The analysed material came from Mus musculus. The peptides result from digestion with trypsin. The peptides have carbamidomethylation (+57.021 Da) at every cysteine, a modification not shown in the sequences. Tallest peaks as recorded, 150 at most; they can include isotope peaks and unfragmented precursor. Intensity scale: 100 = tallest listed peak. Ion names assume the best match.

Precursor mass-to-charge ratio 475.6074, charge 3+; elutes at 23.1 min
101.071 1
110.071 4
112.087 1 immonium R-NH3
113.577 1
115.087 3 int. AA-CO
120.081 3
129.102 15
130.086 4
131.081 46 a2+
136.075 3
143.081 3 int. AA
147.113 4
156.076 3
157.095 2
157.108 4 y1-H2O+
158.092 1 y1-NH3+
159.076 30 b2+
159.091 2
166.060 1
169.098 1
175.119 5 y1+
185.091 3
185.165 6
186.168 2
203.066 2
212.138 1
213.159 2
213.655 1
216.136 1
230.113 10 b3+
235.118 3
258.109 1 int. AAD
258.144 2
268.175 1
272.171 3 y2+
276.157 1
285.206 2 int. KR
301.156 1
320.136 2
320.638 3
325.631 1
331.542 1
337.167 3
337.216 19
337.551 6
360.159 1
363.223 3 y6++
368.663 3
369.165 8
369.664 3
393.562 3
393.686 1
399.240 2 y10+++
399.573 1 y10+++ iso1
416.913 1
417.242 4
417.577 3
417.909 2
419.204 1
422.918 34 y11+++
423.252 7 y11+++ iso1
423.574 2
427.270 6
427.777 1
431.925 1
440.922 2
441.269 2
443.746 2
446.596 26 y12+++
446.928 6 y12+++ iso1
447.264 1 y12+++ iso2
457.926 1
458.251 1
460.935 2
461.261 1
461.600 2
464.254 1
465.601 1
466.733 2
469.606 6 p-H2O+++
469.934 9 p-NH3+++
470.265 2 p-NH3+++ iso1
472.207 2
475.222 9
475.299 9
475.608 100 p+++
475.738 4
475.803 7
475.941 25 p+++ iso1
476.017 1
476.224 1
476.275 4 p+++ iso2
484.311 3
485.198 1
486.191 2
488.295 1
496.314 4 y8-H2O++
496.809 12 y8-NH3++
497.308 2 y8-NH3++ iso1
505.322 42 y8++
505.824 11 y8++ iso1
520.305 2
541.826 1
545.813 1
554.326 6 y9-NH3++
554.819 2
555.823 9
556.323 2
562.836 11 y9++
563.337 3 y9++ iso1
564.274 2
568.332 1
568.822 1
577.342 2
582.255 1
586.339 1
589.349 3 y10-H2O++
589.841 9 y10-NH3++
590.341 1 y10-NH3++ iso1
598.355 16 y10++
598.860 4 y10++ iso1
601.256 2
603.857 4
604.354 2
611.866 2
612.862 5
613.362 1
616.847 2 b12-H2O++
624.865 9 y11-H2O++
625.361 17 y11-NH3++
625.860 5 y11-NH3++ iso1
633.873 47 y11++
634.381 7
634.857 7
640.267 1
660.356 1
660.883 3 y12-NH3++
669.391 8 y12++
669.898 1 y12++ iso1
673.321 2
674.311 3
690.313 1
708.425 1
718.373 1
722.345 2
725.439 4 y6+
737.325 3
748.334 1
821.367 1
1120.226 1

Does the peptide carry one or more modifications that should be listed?
No, nothing to report.

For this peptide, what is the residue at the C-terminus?
Arginine (R).

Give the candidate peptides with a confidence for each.
SAAADKRPTVRPR
Probability correct: 99%
Other candidates: none